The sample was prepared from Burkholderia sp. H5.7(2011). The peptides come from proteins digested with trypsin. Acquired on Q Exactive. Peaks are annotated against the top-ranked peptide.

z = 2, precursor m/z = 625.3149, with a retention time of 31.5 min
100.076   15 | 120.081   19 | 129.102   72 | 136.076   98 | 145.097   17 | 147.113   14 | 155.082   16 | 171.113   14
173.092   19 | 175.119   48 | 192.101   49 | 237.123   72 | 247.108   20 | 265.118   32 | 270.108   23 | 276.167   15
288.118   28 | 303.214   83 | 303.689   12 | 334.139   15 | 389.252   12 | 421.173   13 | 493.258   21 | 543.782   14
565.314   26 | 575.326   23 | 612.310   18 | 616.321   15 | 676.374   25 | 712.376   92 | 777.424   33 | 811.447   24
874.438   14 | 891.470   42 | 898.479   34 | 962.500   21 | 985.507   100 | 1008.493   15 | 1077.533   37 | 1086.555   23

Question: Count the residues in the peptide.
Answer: Length: 10 residues.

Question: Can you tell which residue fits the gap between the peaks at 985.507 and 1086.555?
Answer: The step is 101.048; threonine (T) has residue mass 101.048 and matches it.

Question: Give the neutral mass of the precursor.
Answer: From (m/z − 1.00728) × 2 we get 1248.615 Da.

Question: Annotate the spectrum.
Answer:
- 985.507: y8
- 136.076: immonium Y
- 712.376: y5
- 303.214: y2
- 237.123: a2
- 175.119: y1
- 898.479: y7
- 265.118: b2
- 565.314: y4
- 811.447: y6
- 1086.555: y9
- 493.258: y8^2+
- 247.108: b2-18
- 120.081: immonium F
- 334.139: b3-18
- 543.782: y9^2+
- 421.173: b4-18

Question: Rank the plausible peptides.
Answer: YTSSVFFDKR
Estimated confidence: 0.99

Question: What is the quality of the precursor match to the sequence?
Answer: Theory gives m/z 625.3142; the error is then +1.1 ppm.

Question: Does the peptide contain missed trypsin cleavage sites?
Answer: The number of missed sites is 1: after K9.

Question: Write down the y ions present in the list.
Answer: y1, y2, y4, y5, y6, y7, y8 and y9.

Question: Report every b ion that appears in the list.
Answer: b2.